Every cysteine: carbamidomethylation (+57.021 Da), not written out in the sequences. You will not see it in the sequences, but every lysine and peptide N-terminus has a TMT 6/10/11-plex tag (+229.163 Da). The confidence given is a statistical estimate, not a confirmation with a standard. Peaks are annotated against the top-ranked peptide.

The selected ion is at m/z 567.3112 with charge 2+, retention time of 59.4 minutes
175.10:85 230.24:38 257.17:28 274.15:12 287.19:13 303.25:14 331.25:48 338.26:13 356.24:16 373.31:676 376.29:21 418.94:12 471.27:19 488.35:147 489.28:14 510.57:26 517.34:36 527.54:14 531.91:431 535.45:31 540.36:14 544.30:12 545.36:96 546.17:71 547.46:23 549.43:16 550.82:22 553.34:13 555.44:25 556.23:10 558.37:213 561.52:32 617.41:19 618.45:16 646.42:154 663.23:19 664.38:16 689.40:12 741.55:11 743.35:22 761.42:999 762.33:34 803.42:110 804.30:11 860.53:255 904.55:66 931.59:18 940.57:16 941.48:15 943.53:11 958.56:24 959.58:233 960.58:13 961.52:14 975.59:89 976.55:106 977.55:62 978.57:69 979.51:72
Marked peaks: y1 at 175.10; y3 at 373.31; y4 at 488.35; y6 at 803.42; b1 at 331.25; b2 at 517.34; b3 at 646.42; b4 at 761.42; b5 at 860.53; b6 at 959.58; y2-17 at 257.17; b4-18 at 743.35; prec-18^2 at 558.37; b4 13C at 762.33; y6 13C at 804.30; b6 13C at 960.58
Potential peptides:
* TWEDVVR [0.99]
Mods: only the fixed ones
Calculated monoisotopic mass: 1132.6080 Da
Matched intensity: 65%
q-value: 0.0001
From protein: Paraneoplastic antigen-like protein 8A (PNMA8A, Q86V59)
Measured neutral mass: 1132.608 Da

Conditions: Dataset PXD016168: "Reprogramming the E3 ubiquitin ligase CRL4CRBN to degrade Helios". The sample is from Homo sapiens. Urea lysis, reduction/alkylation, methanol/chloroform precipitation, LysC/trypsin digestion, TMT 11-plex labelling, high-pH reversed-phase fractionation into 24 pooled fractions; nanoLC 190 min gradient on Orbitrap Fusion Lumos. Recorded for this sample: run type: fraction series; strain: Jurkat; material: cells; health: T-cell acute lymphoblastic leukemia cell line; time: 4 hours; tmt channels: vehicle (DMSO) x3, ALV1 1 µM, ALV2 1 µM; fraction: 11. Digestion protease: trypsin. Instrument used: Orbitrap Fusion Lumos. Fragmentation used: CID. Fragment m/z values are accurate only to about 0.5.